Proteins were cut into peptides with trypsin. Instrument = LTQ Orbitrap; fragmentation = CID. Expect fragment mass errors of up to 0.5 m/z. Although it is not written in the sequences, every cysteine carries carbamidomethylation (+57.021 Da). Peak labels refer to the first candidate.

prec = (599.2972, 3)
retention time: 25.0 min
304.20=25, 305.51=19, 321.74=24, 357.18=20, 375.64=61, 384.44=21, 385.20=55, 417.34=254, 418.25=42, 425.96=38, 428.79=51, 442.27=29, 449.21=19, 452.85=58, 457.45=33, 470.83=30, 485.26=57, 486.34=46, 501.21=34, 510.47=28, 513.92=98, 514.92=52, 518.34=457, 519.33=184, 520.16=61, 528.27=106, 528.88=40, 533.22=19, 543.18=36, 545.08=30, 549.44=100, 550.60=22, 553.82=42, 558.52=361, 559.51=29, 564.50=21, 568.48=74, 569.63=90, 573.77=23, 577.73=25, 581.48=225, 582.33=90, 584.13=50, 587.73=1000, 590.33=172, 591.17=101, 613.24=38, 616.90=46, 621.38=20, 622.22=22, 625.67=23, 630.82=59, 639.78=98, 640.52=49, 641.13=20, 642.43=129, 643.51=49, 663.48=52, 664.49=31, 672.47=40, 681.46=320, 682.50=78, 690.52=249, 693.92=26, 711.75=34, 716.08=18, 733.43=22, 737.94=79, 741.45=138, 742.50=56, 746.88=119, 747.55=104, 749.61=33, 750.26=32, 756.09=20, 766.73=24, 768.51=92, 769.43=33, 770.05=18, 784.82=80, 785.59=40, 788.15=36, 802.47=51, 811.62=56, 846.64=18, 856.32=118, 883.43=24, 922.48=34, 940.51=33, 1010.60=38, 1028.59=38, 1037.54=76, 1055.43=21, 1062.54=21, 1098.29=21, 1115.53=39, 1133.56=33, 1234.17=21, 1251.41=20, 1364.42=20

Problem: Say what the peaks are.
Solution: 304.20 y2; 417.34 y3; 418.25 y3 M+1; 428.79 b8++; 470.83 y8++; 518.34 y4; 519.33 y4 M+1; 528.27 y9++; 549.44 b11-H2O++; 558.52 b11++; 639.78 b12++; 642.43 b6; 643.51 b6 M+1; 681.46 y5; 682.50 y5 M+1; 690.52 b13++; 741.45 b7; 742.50 b7 M+1; 746.88 b14++; 768.51 y6; 769.43 y6 M+1; 883.43 y7; 940.51 y8; 1028.59 b10; 1115.53 b11

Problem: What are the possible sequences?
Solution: KVGEEVVDGDSYTLER
Assignment confidence: near certain

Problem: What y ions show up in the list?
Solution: y2, y3, y4, y5, y6, y7, y8 and y9.

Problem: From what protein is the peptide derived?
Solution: phenylalanine--tRNA ligase (Tb11.22.0005, Q386S3), residues 553 to 568.